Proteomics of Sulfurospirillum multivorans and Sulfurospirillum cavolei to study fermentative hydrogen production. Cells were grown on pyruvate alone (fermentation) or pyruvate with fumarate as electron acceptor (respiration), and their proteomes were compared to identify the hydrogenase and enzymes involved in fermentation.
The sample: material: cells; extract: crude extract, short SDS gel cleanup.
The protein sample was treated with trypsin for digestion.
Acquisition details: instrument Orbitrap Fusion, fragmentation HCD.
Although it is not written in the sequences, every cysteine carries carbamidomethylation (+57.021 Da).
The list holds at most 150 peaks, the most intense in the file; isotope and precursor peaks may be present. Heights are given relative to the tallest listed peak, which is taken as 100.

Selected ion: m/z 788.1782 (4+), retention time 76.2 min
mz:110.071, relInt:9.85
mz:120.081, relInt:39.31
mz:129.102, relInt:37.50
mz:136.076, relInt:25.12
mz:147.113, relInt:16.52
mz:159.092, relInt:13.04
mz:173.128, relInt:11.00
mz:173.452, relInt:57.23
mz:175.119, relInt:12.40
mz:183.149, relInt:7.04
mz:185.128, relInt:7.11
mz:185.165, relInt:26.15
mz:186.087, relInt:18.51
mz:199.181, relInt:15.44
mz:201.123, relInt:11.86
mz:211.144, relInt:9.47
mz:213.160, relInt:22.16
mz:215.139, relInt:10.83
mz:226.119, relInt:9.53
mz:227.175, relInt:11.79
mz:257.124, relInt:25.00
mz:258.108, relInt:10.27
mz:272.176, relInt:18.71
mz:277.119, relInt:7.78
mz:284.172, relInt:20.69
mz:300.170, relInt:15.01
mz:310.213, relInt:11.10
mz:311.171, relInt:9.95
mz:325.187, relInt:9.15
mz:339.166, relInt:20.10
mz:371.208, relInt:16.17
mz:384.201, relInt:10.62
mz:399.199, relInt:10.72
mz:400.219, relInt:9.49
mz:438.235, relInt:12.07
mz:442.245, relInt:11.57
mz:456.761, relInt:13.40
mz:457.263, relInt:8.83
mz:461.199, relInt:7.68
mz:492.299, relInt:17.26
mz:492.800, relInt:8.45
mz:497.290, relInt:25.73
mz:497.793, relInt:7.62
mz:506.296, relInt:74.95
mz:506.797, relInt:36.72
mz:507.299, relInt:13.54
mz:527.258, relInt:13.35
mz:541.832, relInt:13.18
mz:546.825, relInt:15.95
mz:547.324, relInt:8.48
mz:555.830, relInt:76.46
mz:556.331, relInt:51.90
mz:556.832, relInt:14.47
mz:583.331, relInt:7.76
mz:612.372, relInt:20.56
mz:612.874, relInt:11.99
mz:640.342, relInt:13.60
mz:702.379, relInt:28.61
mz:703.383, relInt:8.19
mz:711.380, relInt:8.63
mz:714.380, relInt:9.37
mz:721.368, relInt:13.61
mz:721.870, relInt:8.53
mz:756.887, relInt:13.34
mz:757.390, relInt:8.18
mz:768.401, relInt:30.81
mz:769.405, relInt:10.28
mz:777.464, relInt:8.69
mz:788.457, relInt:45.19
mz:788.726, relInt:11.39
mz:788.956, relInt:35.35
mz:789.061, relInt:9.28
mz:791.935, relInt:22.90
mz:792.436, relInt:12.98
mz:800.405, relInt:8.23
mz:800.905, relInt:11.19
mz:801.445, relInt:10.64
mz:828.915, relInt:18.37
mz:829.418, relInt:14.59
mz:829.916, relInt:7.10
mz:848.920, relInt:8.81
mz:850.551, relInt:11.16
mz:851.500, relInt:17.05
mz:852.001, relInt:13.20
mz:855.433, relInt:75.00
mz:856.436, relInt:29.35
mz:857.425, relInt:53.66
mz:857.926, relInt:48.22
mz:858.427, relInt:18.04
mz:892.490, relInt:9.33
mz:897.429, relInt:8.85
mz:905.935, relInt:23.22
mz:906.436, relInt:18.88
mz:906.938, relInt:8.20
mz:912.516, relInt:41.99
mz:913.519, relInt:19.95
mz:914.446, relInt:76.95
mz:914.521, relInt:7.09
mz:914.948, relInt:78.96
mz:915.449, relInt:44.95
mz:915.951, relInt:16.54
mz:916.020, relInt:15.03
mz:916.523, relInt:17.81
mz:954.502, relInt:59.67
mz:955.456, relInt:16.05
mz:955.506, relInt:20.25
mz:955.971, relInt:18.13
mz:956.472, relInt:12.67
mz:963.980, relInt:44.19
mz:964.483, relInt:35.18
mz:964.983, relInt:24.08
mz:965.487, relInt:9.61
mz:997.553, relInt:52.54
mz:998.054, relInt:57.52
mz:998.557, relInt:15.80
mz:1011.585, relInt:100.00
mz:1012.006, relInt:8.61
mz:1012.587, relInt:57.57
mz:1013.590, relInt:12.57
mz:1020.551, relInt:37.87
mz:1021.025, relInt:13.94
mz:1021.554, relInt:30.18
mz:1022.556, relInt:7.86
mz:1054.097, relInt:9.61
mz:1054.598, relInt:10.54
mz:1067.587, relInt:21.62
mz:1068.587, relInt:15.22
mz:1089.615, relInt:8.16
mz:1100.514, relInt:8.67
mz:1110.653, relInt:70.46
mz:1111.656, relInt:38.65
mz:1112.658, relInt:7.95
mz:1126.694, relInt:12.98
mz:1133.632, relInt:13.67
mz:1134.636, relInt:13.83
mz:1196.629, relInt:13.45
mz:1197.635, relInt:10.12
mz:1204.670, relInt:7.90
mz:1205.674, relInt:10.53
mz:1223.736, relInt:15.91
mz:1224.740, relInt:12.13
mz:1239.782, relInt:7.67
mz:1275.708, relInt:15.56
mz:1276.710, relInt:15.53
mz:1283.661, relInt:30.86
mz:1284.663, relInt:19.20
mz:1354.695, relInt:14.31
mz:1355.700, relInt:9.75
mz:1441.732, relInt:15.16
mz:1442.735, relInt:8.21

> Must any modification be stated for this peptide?
No.

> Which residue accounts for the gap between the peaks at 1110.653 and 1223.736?
Subtraction gives 113.083, which matches the residue mass of leucine or isoleucine (L/I) (113.084).

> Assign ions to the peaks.
| m/z | ion |
|---|---|
| 147.113 | y(1) +K |
| 284.172 | y(2) +H |
| 399.199 | y(3) +D |
| 527.258 | y(4) +Q |
| 640.342 | y(5) +L |
| 711.380 | y(6) +A |
| 768.401 | y(7) +G |
| 855.433 | y(8) +S |
| 954.502 | y(9) +V |
| 1067.587 | y(10) +I |
| 1196.629 | y(11) +E |
| 1283.661 | y(12) +S |
| 1354.695 | y(13) +A |
| 1441.732 | y(14) +S |
| 721.368 | y(14)^2 |
| 756.887 | y(15)^2 +A |
| 800.405 | y(16)^2 +S |
| 828.915 | y(17)^2 +G |
| 857.425 | y(18)^2 +G |
| 914.446 | y(19)^2 +N |
| 963.980 | y(20)^2 +V |
| 461.199 | b(5) |
| 702.379 | b(7) +KL |
| 400.219 | b(8)^2 +P |
| 912.516 | b(9) +L |
| 456.761 | b(9)^2 |
| 1011.585 | b(10) +V |
| 506.296 | b(10)^2 |
| 1110.653 | b(11) +V |
| 555.830 | b(11)^2 |
| 1223.736 | b(12) +L |
| 612.372 | b(12)^2 |
| 129.102 | y(1)-H2O |
| 905.935 | y(19)-NH3^2 |
| 1012.006 | y(21)-NH3^2 |
| 497.290 | b(10)-H2O^2 |
| 546.825 | b(11)-H2O^2 |
| 183.149 | int. LP-CO |
| 185.128 | int. AL |
| 185.165 | int. LV-CO |
| 211.144 | int. LP |
| 213.160 | int. LV |
| 310.213 | int. PLV |
| 110.071 | immonium H |
| 457.263 | b(9)^2 isotope |
| 497.793 | b(10)-H2O^2 isotope |
| 506.797 | b(10)^2 isotope |
| 507.299 | b(10)^2 2nd isotope |
| 547.324 | b(11)-H2O^2 isotope |
| 556.331 | b(11)^2 isotope |
| 556.832 | b(11)^2 2nd isotope |
| 612.874 | b(12)^2 isotope |
| 703.383 | b(7) isotope |
| 721.870 | y(14)^2 isotope |
| 757.390 | y(15)^2 isotope |
| 769.405 | y(7) isotope |
| 800.905 | y(16)^2 isotope |
| 829.418 | y(17)^2 isotope |
| 829.916 | y(17)^2 2nd isotope |
| 856.436 | y(8) isotope |
| 857.926 | y(18)^2 isotope |
| 858.427 | y(18)^2 2nd isotope |
| 906.436 | y(19)-NH3^2 isotope |
| 906.938 | y(19)-NH3^2 2nd isotope |
| 913.519 | b(9) isotope |
| 914.521 | b(9) 2nd isotope |
| 914.948 | y(19)^2 isotope |
| 915.449 | y(19)^2 2nd isotope |
| 915.951 | y(19)^2 3rd isotope |
| 955.506 | y(9) isotope |
| 964.483 | y(20)^2 isotope |
| 964.983 | y(20)^2 2nd isotope |
| 965.487 | y(20)^2 3rd isotope |
| 1012.587 | b(10) isotope |
| 1013.590 | b(10) 2nd isotope |
| 1068.587 | y(10) isotope |
| 1111.656 | b(11) isotope |
| 1112.658 | b(11) 2nd isotope |
| 1197.635 | y(11) isotope |
| 1224.740 | b(12) isotope |
| 1284.663 | y(12) isotope |
| 1355.700 | y(13) isotope |
| 1442.735 | y(14) isotope |

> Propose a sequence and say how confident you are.
SGTNTKLPLVVLVNGGSASASEIVSGALQDHK (very high, 99%)

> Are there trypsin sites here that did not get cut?
Missed cleavages: 1; C-terminal to K6.

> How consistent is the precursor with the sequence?
theoretical_mz=788.1755; error=+3.5 ppm.